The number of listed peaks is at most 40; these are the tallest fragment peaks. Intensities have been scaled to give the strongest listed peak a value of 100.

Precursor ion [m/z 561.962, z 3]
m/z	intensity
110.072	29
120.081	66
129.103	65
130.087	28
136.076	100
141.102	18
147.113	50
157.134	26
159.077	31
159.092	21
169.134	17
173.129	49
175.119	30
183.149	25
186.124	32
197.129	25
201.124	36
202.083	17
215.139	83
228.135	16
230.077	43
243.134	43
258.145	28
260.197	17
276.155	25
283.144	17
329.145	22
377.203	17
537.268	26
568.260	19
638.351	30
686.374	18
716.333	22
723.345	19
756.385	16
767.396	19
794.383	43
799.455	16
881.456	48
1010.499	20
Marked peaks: 110.072 immonium H, 129.103 y1-18, 130.087 y1-17, 147.113 y1, 157.134 a2, 258.145 y2-18, 276.155 y2, 377.203 y3
Suggested sequence: LAQM(+15.99)HLDALNLATEK (60%)

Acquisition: Sample details: material: SDS-PAGE gel band of immunoprecipitate; treatment: immunoprecipitation with monoclonal antibody; extract: antibody pull-down, in-gel digest. Proteolysis: trypsin. The spectra were recorded with HCD fragmentation.